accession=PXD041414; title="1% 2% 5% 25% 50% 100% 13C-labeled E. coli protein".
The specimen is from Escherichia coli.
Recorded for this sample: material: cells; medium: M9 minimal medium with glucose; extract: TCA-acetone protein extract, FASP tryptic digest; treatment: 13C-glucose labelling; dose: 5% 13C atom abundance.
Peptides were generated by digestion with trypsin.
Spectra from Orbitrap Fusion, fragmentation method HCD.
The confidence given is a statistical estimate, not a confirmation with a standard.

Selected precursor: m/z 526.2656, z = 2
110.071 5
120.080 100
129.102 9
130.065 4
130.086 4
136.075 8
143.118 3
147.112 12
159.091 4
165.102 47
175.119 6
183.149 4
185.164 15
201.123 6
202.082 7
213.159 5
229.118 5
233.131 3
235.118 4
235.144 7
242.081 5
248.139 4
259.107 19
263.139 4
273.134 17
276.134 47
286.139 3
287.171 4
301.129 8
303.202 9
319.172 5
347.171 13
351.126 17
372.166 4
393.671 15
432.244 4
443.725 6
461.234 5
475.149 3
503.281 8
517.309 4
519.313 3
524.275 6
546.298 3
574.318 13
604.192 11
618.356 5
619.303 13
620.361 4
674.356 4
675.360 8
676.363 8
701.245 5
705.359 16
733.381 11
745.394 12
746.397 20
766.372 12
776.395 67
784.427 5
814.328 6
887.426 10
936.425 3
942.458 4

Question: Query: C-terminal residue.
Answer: That is lysine (K).

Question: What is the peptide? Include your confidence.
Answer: FQAMAAEGVK 99%

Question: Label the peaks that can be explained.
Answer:
147.112,y1
303.202,y3
432.244,y4
503.281,y5
574.318,y6
705.359,y7
776.395,y8
276.134,b2
347.171,b3
129.102,y1-H2O
130.086,y1-NH3
887.426,y9-NH3
443.725,y9-H2O++
259.107,b2-NH3
248.139,a2
319.172,a3
286.139,internal-EGV
120.080,immonium F

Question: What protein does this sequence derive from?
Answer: FKBP-type 22 kDa peptidyl-prolyl cis-trans isomerase (fklB, P0A9L3), residues 77 to 86.

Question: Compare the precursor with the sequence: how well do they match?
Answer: Expected m/z 526.2657; deviation -0.2 ppm.

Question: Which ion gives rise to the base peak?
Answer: m/z 120.080 is assigned as immonium F, that is, the immonium ion of phenylalanine.

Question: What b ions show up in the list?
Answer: b2 and b3.